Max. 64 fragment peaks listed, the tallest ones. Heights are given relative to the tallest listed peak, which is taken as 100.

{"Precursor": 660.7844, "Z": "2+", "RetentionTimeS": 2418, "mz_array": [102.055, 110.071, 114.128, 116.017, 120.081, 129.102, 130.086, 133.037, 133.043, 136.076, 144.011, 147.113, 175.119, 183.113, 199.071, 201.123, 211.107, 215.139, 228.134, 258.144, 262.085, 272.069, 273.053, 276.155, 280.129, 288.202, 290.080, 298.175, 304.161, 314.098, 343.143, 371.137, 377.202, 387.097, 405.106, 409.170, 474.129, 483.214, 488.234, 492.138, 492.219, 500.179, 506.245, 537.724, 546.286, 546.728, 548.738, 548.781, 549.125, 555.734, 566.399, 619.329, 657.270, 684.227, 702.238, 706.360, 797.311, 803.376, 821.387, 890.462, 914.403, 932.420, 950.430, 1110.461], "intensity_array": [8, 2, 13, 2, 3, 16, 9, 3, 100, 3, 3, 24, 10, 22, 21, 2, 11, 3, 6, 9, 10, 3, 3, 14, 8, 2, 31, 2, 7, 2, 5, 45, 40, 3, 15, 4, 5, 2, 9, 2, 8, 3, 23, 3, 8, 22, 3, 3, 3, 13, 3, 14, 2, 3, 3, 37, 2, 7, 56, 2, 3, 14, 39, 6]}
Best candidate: (-17.03)-QVC(+57.02)EDSLETEK
Certainty: 99%
Elemental formula: C53H85N13O24S | Theoretical neutral mass: 1319.5551 Da | Mass error: -0.7 ppm | Intensity explained: 81% | Backbone bonds with an ion: 9 of 10 | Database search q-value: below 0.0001 | Species: Mus musculus | Neutral mass: 1319.554 Da
Explained peaks:
  133.043 immonium C(cam)
  821.387 y7+
  371.137 b3+
  377.202 y3+
  950.430 y8+
  706.360 y6+
  290.080 int C(+57.02)E
  147.113 y1+
  506.245 y4+
  546.728 y9-H2O++
  183.113 a2+
  129.102 y1-H2O+
  405.106 int C(+57.02)ED
  932.420 y8-H2O+
  619.329 y5+
  276.155 y2+
  555.734 y9++
  211.107 b2+
  262.085 int C(+57.02)E-CO
  488.234 y4-H2O+
  258.144 y2-H2O+
  130.086 y1-NH3+
  102.055 immonium E
  803.376 y7-H2O+
  1110.461 y9+
  343.143 a3+
  500.179 b4+
  684.227 b6-H2O+
  702.238 b6+
  387.097 int C(+57.02)ED-H2O
  272.069 int C(+57.02)E-H2O
  492.138 int C(+57.02)EDS
  201.123 int SL
  797.311 b7-H2O+

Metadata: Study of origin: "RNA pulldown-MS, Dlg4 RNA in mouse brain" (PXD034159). Sample from Mus musculus. The study aims to find brain RNA-binding proteins that prefer m6A-modified RNA. Biotinylated RNA baits from a known m6A site in the Dlg4 (PSD-95) mRNA 3'-UTR, carrying m6A or unmodified A, were used for pulldowns from mouse brain lysate. Enrichment was compared against the A-RNA and no-RNA pulldowns. Experimental condition: material: brain lysate; extract: RNA pulldown eluate (biotin elution). Protein digestion was performed with trypsin. Spectra from Q Exactive HF.